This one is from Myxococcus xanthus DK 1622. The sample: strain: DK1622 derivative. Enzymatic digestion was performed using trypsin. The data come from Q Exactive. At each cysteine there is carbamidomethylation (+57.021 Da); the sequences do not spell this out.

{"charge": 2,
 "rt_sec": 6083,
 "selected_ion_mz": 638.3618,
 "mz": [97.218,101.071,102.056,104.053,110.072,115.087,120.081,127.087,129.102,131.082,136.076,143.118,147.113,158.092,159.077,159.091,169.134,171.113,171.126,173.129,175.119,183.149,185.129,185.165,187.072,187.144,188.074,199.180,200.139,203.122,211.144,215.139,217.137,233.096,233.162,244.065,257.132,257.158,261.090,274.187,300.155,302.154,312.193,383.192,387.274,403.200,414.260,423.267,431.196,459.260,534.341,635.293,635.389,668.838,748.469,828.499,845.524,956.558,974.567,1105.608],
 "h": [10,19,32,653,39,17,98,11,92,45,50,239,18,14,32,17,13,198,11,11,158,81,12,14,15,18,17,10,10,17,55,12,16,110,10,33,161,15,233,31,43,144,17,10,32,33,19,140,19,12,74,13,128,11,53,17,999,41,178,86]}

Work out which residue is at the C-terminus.
Arginine (R)

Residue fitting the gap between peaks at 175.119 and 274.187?
Between the peaks lies a gap of 99.068, matching valine (V), for which the residue mass is 99.068.

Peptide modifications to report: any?
No modification to report.

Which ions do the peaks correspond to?
y1 +R at 175.12; y2 +V at 274.19; y3 +L at 387.27; y4 +F at 534.34; y5 +T at 635.39; y6 +L at 748.47; y7 +P at 845.52; y7^2 at 423.27; y8 +E at 974.57; y9 +M at 1105.61; b2 +GL at 171.11; b3 +M at 302.15; b4 +E at 431.20; y1-NH3 at 158.09; y2-NH3 at 257.16; y7-NH3 at 828.50; y7-H2O^2 at 414.26; y8-H2O at 956.56; a2 at 143.12; a4 at 403.20; int PL-CO at 183.15; int LT-CO at 187.14; int PL at 211.14; int LT at 215.14; int ME-CO at 233.10; int ME at 261.09; int PLT at 312.19; int PLTF at 459.26; Imm-E at 102.06; Imm-M at 104.05; Imm-F at 120.08

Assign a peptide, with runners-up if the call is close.
GLMEPLTFLVR
Conf.: 99%